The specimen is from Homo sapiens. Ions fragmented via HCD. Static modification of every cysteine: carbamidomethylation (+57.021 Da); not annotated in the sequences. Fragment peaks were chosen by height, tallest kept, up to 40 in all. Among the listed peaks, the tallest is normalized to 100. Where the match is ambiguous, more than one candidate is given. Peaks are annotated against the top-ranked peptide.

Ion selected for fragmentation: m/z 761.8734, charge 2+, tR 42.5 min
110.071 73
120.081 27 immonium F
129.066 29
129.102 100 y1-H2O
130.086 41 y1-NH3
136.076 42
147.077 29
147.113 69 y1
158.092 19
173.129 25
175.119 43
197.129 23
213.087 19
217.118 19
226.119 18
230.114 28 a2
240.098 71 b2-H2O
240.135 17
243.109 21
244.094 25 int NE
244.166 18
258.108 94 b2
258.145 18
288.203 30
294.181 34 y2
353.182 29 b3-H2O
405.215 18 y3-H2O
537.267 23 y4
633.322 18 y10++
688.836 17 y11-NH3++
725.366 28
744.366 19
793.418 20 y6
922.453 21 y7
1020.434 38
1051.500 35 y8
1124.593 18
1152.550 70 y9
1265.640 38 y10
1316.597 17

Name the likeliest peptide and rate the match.
EQLTEEQKNEFK (confidence 99%)

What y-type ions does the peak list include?
y1, y2, y4, y6, y7, y8, y9 and y10.

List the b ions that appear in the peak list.
b2.